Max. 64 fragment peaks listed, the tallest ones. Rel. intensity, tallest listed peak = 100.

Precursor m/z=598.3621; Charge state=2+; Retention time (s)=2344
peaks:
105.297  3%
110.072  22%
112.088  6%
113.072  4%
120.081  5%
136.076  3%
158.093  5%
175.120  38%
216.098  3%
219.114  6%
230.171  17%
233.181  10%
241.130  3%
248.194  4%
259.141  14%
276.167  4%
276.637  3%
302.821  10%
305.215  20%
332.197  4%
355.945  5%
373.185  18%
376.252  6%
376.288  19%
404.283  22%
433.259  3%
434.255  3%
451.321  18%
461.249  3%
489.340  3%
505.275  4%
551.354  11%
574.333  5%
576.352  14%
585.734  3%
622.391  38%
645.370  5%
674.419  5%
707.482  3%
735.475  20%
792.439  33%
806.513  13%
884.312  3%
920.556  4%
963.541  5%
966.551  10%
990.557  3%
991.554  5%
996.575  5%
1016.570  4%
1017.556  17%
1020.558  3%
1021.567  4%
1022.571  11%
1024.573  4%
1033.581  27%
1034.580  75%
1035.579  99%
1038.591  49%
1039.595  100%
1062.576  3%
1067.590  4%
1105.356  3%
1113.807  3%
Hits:
  [TMTpro]-VFALANTR: 99%
Mods: a TMTpro tag on the N-terminus
Molecular formula: C48[13C]7H91N13[15N]2O14
Calculated mass: 1194.7045 Da
Error: +4.3 ppm
Intensity explained: 33%
Protein: Leiomodin-1 (Lmod1, Q8BVA4)
Residues: 358-365
Neutral mass: 1194.710 Da
Order not fixed by the main ion series: none
What each peak is:
622.391 b3
175.120 y1
792.439 y7
404.283 b1
305.215 tag ion
735.475 b4
376.288 a1
373.185 y3-NH3
259.141 y2-NH3
806.513 b5
551.354 b2
112.088 R-NH3 immonium
645.370 y6
120.081 F immonium
158.093 y1-NH3
574.333 y5
332.197 internal FAL
276.167 y2
920.556 b6
461.249 y4
707.482 a4

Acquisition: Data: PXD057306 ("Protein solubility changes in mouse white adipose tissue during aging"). This one is from Mus musculus. Recorded for this sample: run type: fraction series; material: white adipose tissue; fraction: basic pH reverse phase fraction 40. Cleavage enzyme: trypsin. The instrument in this experiment was Q Exactive HF; ions were fragmented by HCD.